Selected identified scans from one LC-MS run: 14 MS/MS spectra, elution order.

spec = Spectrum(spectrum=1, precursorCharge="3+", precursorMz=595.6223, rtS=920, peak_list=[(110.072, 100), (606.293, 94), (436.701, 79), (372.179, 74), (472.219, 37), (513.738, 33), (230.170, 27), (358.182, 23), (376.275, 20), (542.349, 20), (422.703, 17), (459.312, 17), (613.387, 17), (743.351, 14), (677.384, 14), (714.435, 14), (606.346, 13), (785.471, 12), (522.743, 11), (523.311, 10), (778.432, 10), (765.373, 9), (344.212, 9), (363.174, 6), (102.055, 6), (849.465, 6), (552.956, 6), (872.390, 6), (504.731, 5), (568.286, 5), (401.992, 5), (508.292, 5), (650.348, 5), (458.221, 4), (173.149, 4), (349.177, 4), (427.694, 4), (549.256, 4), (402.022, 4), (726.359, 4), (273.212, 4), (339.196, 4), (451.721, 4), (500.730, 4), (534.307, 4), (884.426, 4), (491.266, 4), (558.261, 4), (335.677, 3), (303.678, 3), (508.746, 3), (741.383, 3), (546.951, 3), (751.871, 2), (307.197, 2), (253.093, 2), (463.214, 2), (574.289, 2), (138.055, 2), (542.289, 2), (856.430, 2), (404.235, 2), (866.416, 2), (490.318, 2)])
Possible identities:
1) (+229.16)-SSSDHEATAM(+15.99)M(+15.99)K(+229.16): 0.99
Annotated peaks:
Imm-E	102.055
Imm-H	110.072
whole tag	230.170
int(DH)	253.093
y(3)-CH4SO(2+)	303.678
y(3)(2+)	335.677
b(5)-H2O(2+)	363.174
b(5)(2+)	372.179
y(1)	376.275
b(2)	404.235
b(6)-H2O(2+)	427.694
b(6)(2+)	436.701
y(2)-CH4SO	459.312
b(7)-H2O(2+)	463.214
b(7)(2+)	472.219
b(3)	491.266
b(8)-H2O(2+)	513.738
b(8)(2+)	522.743
y(2)	523.311
b(9)-H2O(2+)	549.256
b(9)(2+)	558.261
precursor-CH4SO(3+)	574.289
b(4)	606.293
y(3)-CH4SO	606.346
y(4)-CH4SO	677.384
y(4)	741.383
b(5)	743.351
y(5)-CH4SO	778.432
y(6)-CH4SO	849.465
b(6)	872.390

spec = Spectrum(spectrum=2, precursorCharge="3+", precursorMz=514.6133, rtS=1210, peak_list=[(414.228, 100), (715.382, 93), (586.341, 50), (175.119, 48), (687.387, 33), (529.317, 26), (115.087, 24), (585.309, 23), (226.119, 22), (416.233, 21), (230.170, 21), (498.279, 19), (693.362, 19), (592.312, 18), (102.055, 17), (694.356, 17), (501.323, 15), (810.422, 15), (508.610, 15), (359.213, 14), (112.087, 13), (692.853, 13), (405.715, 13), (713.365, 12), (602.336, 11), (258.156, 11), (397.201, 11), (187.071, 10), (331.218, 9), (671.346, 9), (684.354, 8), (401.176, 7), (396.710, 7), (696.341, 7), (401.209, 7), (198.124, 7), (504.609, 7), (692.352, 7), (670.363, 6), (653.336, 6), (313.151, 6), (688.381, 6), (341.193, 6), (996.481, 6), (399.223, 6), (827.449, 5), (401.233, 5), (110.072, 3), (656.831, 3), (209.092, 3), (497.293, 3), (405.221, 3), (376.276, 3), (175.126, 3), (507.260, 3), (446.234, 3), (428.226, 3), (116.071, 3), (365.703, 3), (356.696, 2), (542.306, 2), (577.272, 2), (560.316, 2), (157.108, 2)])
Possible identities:
1) (+229.16)-GEAVEPSGGTPRR: 0.95
Annotated peaks:
Imm-E	102.055
Imm-R-NH3	112.087
y(1)-H2O	157.108
y(1)	175.119
whole tag	230.170
int(GGTP)	313.151
y(2)	331.218
y(7)-H2O(2+)	356.696
y(7)(2+)	365.703
y(8)-H2O(2+)	405.221
y(8)-NH3(2+)	405.715
y(8)(2+)	414.228
b(2)	416.233
precursor-H2O(3+)	508.610
y(4)	529.317
b(4)	586.341
b(12)(2+)	684.354
a(5)	687.387
y(7)-NH3	713.365
b(5)	715.382
y(8)-NH3	810.422
y(8)	827.449

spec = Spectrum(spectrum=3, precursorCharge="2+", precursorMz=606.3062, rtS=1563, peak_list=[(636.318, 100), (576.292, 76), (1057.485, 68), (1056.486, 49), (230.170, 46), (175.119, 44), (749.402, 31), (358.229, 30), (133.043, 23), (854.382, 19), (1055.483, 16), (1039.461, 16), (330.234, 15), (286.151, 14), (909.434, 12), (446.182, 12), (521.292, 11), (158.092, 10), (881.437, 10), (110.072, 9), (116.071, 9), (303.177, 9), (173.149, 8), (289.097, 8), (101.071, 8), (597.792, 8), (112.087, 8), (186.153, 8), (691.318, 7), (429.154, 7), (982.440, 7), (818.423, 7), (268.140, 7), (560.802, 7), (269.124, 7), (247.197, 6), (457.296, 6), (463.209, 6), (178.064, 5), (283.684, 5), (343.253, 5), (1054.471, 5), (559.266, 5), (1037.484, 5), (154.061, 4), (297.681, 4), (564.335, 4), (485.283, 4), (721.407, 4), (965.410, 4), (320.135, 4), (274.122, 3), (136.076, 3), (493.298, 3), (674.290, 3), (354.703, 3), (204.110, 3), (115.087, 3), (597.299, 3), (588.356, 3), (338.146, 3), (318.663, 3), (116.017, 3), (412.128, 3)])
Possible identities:
1) (+229.16)-QYDLC(+57.02)QR: 0.99
Annotated peaks:
Imm-Q	101.071
Imm-R-NH3	112.087
Imm-C(cam)	133.043
Imm-Y	136.076
y(1)-NH3	158.092
y(1)	175.119
whole tag	230.170
int(LC(+57.02))	274.122
y(2)-NH3	286.151
int(C(+57.02)Q)	289.097
y(2)	303.177
a(1)	330.234
b(1)	358.229
y(3)-NH3	446.182
y(3)	463.209
a(2)	493.298
b(2)	521.292
y(4)-NH3	559.266
y(4)	576.292
precursor-H2O(2+)	597.299
precursor-NH3(2+)	597.792
b(3)	636.318
y(5)-NH3	674.290
y(5)	691.318
a(4)	721.407
b(4)	749.402
y(6)	854.382
a(5)	881.437
b(5)	909.434
b(6)	1037.484

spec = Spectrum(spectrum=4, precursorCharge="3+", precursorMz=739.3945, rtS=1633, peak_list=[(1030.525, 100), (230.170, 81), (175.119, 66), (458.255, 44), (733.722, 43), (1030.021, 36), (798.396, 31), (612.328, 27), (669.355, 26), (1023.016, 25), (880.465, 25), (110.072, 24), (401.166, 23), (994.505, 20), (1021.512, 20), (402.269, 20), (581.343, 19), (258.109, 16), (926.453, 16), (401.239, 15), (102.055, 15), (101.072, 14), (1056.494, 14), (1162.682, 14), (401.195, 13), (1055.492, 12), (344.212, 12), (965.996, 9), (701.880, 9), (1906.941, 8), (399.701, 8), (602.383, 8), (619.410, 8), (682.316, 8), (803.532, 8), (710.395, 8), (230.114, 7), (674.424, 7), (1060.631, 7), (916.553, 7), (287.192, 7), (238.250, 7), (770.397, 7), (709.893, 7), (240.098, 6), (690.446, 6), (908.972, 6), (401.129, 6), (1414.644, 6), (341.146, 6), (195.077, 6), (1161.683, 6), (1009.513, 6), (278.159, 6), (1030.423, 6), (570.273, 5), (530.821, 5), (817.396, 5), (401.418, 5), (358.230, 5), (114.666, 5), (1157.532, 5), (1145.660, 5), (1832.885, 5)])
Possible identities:
1) (+229.16)-GGGGPGGEQETQELASK(+229.16)R: 0.99
Annotated peaks:
Imm-Q	101.072
Imm-E	102.055
y(1)	175.119
int(TQ)	230.114
whole tag	230.170
int(EQ-H2O)	240.098
int(EQ)	258.109
b(1)	287.192
int(PGGE)	341.146
b(2)	344.212
b(3)	401.239
y(5)(2+)	402.269
b(4)	458.255
y(7)(2+)	530.821
y(8)(2+)	581.343
y(3)-NH3	602.383
b(6)	612.328
y(3)	619.410
b(7)	669.355
y(4)	690.446
y(10)(2+)	709.893
y(10)(2+) isotope	710.395
precursor-NH3(3+)	733.722
a(8)	770.397
b(8)	798.396
y(5)	803.532
b(9)	926.453
b(10)	1055.492
b(10) isotope	1056.494
y(7)	1060.631
y(8)	1161.683

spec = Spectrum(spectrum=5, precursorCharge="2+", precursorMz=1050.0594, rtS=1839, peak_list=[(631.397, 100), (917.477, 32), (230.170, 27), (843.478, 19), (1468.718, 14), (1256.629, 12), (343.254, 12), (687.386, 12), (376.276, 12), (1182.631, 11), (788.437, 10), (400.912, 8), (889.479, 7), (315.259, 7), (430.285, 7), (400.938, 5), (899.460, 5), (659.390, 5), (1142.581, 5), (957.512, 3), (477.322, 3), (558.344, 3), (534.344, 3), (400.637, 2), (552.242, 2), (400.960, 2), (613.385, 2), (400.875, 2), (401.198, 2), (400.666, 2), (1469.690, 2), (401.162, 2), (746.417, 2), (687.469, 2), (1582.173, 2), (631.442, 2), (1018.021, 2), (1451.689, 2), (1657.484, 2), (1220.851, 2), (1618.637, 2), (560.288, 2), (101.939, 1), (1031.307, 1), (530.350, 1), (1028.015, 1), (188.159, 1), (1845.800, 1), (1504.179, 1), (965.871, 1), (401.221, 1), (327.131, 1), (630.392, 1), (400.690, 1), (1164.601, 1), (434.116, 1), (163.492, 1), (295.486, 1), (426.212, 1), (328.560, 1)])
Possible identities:
1) (+229.16)-ISQETEPQNPDPGTK(+229.16): 0.99
Annotated peaks:
whole tag	230.170
a(1)	315.259
int(NPD)	327.131
b(1)	343.254
y(1)	376.276
b(2)	430.285
y(2)	477.322
a(3)	530.350
y(3)	534.344
int(PQNPD)	552.242
b(3)	558.344
y(4)-H2O	613.385
y(4)	631.397
a(4)	659.390
b(4)	687.386
y(5)	746.417
b(5)	788.437
y(6)	843.478
a(6)	889.479
b(6)-H2O	899.460
b(6)	917.477
y(7)	957.512
b(8)	1142.581
y(9)	1182.631
b(9)	1256.629
b(11)-NH3	1451.689
b(11)	1468.718

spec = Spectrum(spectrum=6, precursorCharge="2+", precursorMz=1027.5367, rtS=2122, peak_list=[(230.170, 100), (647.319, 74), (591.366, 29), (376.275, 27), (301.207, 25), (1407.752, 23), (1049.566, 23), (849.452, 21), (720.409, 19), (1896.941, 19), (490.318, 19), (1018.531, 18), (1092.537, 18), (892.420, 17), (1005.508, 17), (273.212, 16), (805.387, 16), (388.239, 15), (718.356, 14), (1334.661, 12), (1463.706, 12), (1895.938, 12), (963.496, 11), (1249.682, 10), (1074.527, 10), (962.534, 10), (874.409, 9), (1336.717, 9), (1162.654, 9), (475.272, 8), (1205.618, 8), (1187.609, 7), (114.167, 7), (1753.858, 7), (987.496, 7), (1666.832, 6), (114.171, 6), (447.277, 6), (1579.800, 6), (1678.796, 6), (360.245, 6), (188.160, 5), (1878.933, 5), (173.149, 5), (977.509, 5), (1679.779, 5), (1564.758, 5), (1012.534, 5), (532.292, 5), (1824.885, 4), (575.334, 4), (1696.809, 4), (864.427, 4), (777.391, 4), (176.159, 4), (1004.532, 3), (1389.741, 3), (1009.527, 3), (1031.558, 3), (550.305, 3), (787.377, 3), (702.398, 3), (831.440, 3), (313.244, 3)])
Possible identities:
1) (+229.16)-ASSGDASSLSIEETNK(+229.16): 0.99
Annotated peaks:
whole tag	230.170
a(1)	273.212
b(1)	301.207
a(2)	360.245
y(1)	376.275
b(2)	388.239
a(3)	447.277
b(3)	475.272
y(2)	490.318
b(4)	532.292
y(3)	591.366
b(5)	647.319
y(4)-H2O	702.398
b(6)	718.356
y(4)	720.409
a(7)	777.391
b(7)-H2O	787.377
b(7)	805.387
y(5)-H2O	831.440
y(5)	849.452
a(8)	864.427
b(8)-H2O	874.409
b(8)	892.420
y(6)	962.534
a(9)	977.509
b(9)-H2O	987.496
b(9)	1005.508
precursor-H2O(2+)	1018.531
y(7)-H2O	1031.558
y(7)	1049.566
b(10)-H2O	1074.527
b(10)	1092.537
y(8)	1162.654
b(11)-H2O	1187.609
b(11)	1205.618
y(9)	1249.682
b(12)	1334.661
y(10)	1336.717
y(11)-H2O	1389.741
y(11)	1407.752
b(13)	1463.706
b(14)	1564.758
y(13)	1579.800
y(14)	1666.832
b(15)	1678.796
y(15)	1753.858

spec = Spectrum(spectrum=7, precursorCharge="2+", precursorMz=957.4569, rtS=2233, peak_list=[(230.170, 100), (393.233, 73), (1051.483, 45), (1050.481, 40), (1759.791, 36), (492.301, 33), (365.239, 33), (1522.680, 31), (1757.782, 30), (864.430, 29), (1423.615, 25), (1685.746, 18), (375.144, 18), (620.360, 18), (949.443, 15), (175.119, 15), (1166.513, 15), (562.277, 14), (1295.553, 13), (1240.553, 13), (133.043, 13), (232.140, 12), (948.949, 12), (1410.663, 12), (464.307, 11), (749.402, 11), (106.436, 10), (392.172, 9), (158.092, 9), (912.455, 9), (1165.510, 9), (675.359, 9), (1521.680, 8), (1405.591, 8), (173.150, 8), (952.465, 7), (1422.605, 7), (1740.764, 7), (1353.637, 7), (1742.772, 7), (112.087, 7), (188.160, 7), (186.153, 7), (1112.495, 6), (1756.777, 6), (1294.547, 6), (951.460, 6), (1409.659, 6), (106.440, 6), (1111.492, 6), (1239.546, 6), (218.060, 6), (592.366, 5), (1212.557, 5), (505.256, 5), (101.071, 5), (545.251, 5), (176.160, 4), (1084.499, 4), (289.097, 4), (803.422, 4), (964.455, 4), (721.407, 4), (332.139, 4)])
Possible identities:
1) (+229.16)-YVQEDSC(+57.02)QLGIC(+57.02)GR: 0.99
Annotated peaks:
Imm-Q	101.071
Imm-R-NH3	112.087
Imm-C(cam)	133.043
y(1)-NH3	158.092
y(1)	175.119
int(C(+57.02)G)	218.060
whole tag	230.170
y(2)	232.140
int(C(+57.02)Q)	289.097
a(1)	365.239
y(3)-NH3	375.144
y(3)	392.172
b(1)	393.233
a(2)	464.307
b(2)	492.301
y(4)	505.256
y(5)-NH3	545.251
y(5)	562.277
a(3)	592.366
b(3)	620.360
y(6)	675.359
a(4)	721.407
b(4)	749.402
y(7)	803.422
b(5)	864.430
precursor-NH3(2+)	948.949
precursor-NH3(2+) isotope	949.443
b(6)	951.460
y(9)	1050.481
y(9) isotope	1051.483
b(7)	1111.492
b(7) isotope	1112.495
y(10)	1165.510
b(8)	1239.546
y(11)	1294.547
y(12)-NH3	1405.591
b(10)	1409.659
y(12)	1422.605
y(13)	1521.680

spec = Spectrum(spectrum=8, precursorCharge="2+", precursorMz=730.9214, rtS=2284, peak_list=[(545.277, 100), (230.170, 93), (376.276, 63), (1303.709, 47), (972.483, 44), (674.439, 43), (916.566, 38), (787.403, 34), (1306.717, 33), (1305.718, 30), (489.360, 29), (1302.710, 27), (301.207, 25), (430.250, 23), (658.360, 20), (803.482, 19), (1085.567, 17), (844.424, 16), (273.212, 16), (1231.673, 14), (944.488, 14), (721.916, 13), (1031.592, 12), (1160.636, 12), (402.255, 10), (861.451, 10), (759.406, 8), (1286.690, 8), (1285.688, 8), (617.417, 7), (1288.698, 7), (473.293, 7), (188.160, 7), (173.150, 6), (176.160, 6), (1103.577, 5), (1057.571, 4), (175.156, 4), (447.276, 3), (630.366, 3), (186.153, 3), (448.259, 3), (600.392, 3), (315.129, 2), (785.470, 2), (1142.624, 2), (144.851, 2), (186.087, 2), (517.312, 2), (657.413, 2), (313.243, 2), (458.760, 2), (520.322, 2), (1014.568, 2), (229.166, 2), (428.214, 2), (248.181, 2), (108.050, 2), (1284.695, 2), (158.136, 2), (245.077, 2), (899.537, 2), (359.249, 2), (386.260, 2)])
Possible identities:
1) (+229.16)-AEDLEGQIK(+229.16): 0.99
Annotated peaks:
int(GQ)	186.087
whole tag	230.170
int(ED)	245.077
a(1)	273.212
b(1)	301.207
int(EGQ)	315.129
y(1)-NH3	359.249
y(1)	376.276
a(2)	402.255
int(LEGQ)	428.214
b(2)	430.250
y(2)	489.360
b(3)	545.277
y(3)-NH3	600.392
y(3)	617.417
a(4)	630.366
y(4)-NH3	657.413
b(4)	658.360
y(4)	674.439
precursor-H2O(2+)	721.916
a(5)	759.406
y(5)-H2O	785.470
b(5)	787.403
y(5)	803.482
b(6)	844.424
y(6)-NH3	899.537
y(6)	916.566
a(7)	944.488
b(7)	972.483
y(7)-NH3	1014.568
y(7)	1031.592
a(8)	1057.571
b(8)	1085.567
y(8)-H2O	1142.624
y(8)	1160.636

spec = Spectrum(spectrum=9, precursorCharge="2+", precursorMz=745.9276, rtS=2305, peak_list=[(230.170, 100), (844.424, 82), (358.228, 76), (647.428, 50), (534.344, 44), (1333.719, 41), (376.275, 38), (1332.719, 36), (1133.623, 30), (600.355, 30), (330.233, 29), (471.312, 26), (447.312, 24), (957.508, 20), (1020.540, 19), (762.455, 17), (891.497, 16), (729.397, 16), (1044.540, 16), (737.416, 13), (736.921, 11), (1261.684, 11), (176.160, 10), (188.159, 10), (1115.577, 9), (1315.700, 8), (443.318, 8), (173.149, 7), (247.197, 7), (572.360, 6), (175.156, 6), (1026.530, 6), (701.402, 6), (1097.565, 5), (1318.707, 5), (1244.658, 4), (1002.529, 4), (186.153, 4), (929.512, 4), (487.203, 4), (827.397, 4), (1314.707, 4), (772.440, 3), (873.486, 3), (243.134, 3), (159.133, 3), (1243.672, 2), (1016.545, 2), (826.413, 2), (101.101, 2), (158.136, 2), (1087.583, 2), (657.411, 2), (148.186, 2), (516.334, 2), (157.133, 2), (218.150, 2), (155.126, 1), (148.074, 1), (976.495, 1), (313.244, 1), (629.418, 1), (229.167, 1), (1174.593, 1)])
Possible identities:
1) (+229.16)-QLEEDISAK(+229.16): 0.99
Annotated peaks:
whole tag	230.170
int(LE)	243.134
a(1)	330.233
b(1)	358.228
y(1)	376.275
a(2)	443.318
y(2)	447.312
b(2)	471.312
int(LEED)	487.203
y(3)-H2O	516.334
y(3)	534.344
a(3)	572.360
b(3)	600.355
y(4)-H2O	629.418
y(4)	647.428
a(4)	701.402
b(4)	729.397
precursor-H2O(2+)	736.921
precursor-NH3(2+)	737.416
y(5)	762.455
b(5)-H2O	826.413
b(5)-NH3	827.397
b(5)	844.424
y(6)-H2O	873.486
y(6)	891.497
a(6)	929.512
b(6)	957.508
y(7)-H2O	1002.529
a(7)	1016.545
y(7)	1020.540
b(7)-H2O	1026.530
b(7)	1044.540
a(8)	1087.583
b(8)-H2O	1097.565
b(8)	1115.577
y(8)	1133.623

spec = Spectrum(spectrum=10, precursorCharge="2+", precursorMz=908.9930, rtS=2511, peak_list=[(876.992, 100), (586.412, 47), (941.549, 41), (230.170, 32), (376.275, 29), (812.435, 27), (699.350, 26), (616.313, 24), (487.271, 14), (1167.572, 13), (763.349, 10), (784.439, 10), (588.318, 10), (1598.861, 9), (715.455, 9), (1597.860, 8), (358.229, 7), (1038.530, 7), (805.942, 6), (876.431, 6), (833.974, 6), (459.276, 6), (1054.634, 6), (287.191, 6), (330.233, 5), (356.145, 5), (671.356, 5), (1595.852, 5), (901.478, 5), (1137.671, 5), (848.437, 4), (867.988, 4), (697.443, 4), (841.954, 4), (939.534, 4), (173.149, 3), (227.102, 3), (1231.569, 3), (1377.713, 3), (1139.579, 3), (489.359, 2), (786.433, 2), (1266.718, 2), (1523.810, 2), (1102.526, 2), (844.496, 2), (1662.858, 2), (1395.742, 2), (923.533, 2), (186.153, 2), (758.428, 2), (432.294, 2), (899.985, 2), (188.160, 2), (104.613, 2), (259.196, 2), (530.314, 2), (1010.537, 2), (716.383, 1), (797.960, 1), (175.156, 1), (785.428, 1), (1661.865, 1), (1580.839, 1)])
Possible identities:
1) (+229.16)-GAEEM(+15.99)LPEEPLK(+229.16): 0.99
Annotated peaks:
int(PE)	227.102
whole tag	230.170
a(1)	259.196
b(1)	287.191
a(2)	330.233
int(PEE)	356.145
b(2)	358.229
y(1)	376.275
a(3)	459.276
b(3)	487.271
y(2)	489.359
y(3)	586.412
a(4)	588.318
b(4)	616.313
y(4)-H2O	697.443
b(5)-CH4SO	699.350
y(4)	715.455
b(5)	763.349
b(6)-CH4SO	812.435
y(5)	844.496
a(6)	848.437
b(6)	876.431
precursor-CH4SO(2+)	876.992
precursor-H2O(2+)	899.985
y(6)-H2O	923.533
y(6)	941.549
b(8)-CH4SO	1038.530
y(7)	1054.634
b(8)	1102.526
y(8)-CH4SO	1137.671
b(9)-CH4SO	1167.572
b(9)	1231.569
y(9)-CH4SO	1266.718
b(11)-CH4SO	1377.713

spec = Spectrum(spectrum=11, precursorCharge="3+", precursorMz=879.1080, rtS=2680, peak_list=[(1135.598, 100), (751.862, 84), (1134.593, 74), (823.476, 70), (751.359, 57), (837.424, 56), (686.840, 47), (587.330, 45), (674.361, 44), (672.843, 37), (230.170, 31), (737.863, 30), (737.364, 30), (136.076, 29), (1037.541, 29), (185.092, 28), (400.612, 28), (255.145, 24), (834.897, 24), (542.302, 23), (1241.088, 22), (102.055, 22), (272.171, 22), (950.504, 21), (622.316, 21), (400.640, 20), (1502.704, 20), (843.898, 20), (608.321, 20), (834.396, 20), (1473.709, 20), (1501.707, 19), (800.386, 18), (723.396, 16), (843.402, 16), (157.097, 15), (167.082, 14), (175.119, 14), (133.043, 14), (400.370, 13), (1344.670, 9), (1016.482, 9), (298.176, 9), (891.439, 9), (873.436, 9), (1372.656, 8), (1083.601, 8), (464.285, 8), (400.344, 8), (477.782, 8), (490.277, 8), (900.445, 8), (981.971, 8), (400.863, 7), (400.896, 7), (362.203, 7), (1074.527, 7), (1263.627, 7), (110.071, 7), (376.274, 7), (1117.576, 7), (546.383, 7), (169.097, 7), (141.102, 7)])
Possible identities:
1) (+229.16)-ERPQLTEC(+57.02)EEPSIYSPAFPR: 0.98
Annotated peaks:
Imm-E	102.055
Imm-C(cam)	133.043
Imm-Y	136.076
int(PA-CO)	141.102
int(PS-CO)	157.097
int(PS-H2O)	167.082
int(PA)	169.097
y(1)	175.119
int(PS)	185.092
whole tag	230.170
y(2)-NH3	255.145
y(2)	272.171
b(3)-NH3(2+)	298.176
b(4)-NH3(2+)	362.203
b(6)(2+)	477.782
y(4)	490.277
b(7)(2+)	542.302
y(5)	587.330
b(8)(2+)	622.316
y(6)	674.361
b(9)(2+)	686.840
b(4)-NH3	723.396
b(10)(2+)	751.359
b(10)(2+) isotope	751.862
b(12)-H2O(2+)	834.396
b(12)-NH3(2+)	834.897
y(7)	837.424
b(12)(2+)	843.402
b(12)(2+) isotope	843.898
precursor-NH3(3+)	873.436
b(13)-NH3(2+)	891.439
y(8)	950.504
b(15)-NH3(2+)	1016.482
y(9)	1037.541
b(7)	1083.601
y(10)-NH3	1117.576
y(10)	1134.593
y(10) isotope	1135.598
y(11)	1263.627
a(10)	1473.709
b(10)	1501.707
b(10) isotope	1502.704

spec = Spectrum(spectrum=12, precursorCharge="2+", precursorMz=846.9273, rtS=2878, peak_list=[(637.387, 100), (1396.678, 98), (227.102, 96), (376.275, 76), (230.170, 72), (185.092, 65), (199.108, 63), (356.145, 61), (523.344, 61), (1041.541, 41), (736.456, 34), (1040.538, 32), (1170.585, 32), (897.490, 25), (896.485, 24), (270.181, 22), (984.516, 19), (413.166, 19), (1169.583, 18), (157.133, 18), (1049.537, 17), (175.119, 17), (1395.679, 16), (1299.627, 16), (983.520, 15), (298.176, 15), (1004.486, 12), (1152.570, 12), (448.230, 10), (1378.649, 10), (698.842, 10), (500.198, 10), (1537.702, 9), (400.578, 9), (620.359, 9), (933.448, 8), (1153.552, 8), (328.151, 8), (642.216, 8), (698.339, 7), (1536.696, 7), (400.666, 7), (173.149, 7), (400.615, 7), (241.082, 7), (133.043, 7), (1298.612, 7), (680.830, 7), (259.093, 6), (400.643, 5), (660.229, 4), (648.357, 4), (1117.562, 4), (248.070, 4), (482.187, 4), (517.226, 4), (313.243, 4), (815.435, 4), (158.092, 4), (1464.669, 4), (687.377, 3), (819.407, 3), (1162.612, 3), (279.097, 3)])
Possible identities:
1) (+42.01)-AAIPEEGSC(+57.02)VNFK(+229.16): 0.99
Annotated peaks:
Imm-C(cam)	133.043
b(2)	185.092
whole tag	230.170
a(3)	270.181
b(3)	298.176
int(PEE)	356.145
y(1)	376.275
int(PEEG)	413.166
int(PEEGS)	500.198
y(2)	523.344
y(3)-NH3	620.359
y(3)	637.387
int(PEEGSC(+57.02))	660.229
y(10)(2+)	698.339
y(10)(2+) isotope	698.842
y(4)	736.456
y(5)	896.485
y(5) isotope	897.490
y(6)	983.520
y(7)	1040.538
y(7) isotope	1041.541
y(8)	1169.583
y(9)	1298.612
y(10)-NH3	1378.649
y(10)	1395.679

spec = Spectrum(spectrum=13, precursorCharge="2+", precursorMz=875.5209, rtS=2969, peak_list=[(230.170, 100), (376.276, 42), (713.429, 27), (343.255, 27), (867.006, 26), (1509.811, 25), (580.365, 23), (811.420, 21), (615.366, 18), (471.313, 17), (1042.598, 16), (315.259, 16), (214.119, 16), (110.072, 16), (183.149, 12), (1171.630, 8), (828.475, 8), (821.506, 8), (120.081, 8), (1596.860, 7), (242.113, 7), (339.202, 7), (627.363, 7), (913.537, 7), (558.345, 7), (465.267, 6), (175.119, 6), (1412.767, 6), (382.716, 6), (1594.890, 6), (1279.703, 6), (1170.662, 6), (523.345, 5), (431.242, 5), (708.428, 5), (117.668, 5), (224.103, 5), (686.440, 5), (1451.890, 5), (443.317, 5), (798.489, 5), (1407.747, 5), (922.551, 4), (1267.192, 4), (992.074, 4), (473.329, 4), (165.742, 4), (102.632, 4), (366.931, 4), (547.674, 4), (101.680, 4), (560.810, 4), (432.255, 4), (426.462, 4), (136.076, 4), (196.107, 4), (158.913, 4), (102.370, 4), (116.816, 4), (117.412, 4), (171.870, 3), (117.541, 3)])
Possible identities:
1) (+229.16)-LQSGVNTLQGFK(+229.16): 0.99
Annotated peaks:
Imm-F	120.081
whole tag	230.170
a(1)	315.259
b(1)	343.255
y(1)	376.276
a(2)	443.317
b(2)	471.313
y(2)	523.345
b(3)	558.345
y(3)	580.365
b(4)	615.366
y(4)	708.428
y(5)	821.506
b(6)	828.475
precursor-NH3(2+)	867.006
y(6)	922.551
b(8)	1042.598
b(9)	1170.662
y(10)	1279.703

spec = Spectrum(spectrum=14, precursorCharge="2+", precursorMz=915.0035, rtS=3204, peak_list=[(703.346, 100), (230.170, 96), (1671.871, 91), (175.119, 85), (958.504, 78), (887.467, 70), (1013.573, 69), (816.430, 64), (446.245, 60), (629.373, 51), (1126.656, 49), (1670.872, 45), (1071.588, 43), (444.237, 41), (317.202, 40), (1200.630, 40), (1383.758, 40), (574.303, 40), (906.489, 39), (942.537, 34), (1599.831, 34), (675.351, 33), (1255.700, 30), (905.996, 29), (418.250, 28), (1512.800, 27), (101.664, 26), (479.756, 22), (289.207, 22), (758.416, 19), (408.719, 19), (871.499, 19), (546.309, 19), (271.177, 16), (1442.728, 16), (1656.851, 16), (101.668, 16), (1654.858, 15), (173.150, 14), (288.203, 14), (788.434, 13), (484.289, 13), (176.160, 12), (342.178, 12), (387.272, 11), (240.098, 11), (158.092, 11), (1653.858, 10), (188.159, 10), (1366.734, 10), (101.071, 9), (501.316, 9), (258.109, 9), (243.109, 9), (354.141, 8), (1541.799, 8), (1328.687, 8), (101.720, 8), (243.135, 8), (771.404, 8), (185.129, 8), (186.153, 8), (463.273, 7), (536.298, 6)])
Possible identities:
1) (+229.16)-SEQEIAALEQNVIR: 0.99
Annotated peaks:
Imm-Q	101.071
y(1)-NH3	158.092
y(1)	175.119
int(IA)	185.129
whole tag	230.170
int(EQ-H2O)	240.098
int(QN)	243.109
int(EI)	243.135
int(EQ)	258.109
y(2)-NH3	271.177
y(2)	288.203
a(1)	289.207
b(1)	317.202
int(QNV)	342.178
y(3)	387.272
a(2)	418.250
b(2)	446.245
y(4)-NH3	484.289
y(4)	501.316
a(3)	546.309
b(3)	574.303
y(5)	629.373
a(4)	675.351
b(4)	703.346
y(6)	758.416
a(5)	788.434
b(5)	816.430
y(7)	871.499
b(6)	887.467
precursor-H2O(2+)	905.996
precursor-NH3(2+)	906.489
y(8)	942.537
b(7)	958.504
y(9)	1013.573
b(8)	1071.588
y(10)	1126.656
b(9)	1200.630
y(11)	1255.700
b(10)	1328.687
y(12)-NH3	1366.734
y(12)	1383.758
b(11)	1442.728
y(13)	1512.800
b(12)	1541.799

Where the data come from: Derived from Rattus norvegicus. Heated tissue or blood lysates processed with modified SP3, trypsin digestion, TMT10 labelling; shotgun LC-MS/MS on Q Exactive and Orbitrap Fusion Lumos. Enzymatic digestion was performed using trypsin. Fragmentation used: HCD.